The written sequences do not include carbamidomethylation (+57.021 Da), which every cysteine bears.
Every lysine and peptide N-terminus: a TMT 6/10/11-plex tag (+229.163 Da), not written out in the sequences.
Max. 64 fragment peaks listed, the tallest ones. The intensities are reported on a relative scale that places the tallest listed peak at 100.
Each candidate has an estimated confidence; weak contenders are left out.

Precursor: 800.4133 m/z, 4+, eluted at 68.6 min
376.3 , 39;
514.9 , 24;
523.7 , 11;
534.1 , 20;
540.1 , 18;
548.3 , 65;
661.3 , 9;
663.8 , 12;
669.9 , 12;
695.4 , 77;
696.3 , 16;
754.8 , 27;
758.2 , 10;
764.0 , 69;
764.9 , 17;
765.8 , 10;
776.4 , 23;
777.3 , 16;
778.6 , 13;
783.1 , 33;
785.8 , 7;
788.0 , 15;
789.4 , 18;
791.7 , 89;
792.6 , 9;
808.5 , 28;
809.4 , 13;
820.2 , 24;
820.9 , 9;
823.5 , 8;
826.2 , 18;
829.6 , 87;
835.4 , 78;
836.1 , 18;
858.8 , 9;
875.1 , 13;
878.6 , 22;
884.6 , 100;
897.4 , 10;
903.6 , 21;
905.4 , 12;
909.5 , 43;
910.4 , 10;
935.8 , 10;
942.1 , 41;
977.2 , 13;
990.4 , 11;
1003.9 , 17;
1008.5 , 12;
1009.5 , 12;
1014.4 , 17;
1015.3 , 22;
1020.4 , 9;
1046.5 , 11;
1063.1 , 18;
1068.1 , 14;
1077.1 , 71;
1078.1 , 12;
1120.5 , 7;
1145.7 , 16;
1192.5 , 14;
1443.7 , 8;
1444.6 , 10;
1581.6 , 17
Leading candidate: no reliable match
Neutral mass: 3197.624 Da

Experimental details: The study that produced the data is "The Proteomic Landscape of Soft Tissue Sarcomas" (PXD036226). The material is from Homo sapiens. Conditions of this sample: material: formalin-fixed paraffin-embedded tumour tissue; clinical group: soft tissue sarcoma; mixed: 10 sarcoma patient samples plus pooled reference; fraction: high-pH fraction 05. Digestion: trypsin. The measurements used Orbitrap Fusion Lumos as the mass spectrometer and CID for fragmentation. Expect fragment mass errors of up to 0.5 m/z.